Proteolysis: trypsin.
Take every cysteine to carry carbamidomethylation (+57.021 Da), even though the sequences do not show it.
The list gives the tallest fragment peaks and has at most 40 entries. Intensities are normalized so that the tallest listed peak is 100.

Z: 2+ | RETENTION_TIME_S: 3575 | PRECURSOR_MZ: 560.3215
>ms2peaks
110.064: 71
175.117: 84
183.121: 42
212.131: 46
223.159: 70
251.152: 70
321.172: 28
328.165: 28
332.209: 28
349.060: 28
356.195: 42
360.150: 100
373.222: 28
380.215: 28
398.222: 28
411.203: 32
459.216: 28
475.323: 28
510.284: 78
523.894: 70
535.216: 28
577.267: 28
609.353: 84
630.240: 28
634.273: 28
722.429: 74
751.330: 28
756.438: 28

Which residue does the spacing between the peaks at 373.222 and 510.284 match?
A residue mass of 137.059, that of histidine (H), matches the observed gap of 137.062.

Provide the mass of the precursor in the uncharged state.
From (m/z − 1.00728) × 2 we get 1118.628 Da.

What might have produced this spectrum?
1. LFHLVHPTR (99%)

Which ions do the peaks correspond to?
175.12 (y1+), 356.20 (y3-NH3+), 373.22 (y3+), 380.22 (b3-H2O+), 398.22 (b3+), 510.28 (y4+), 609.35 (y5+), 722.43 (y6+)

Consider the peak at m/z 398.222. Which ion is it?
m/z 398.222: b3+, the first 3 residues (LFH), charge 1+.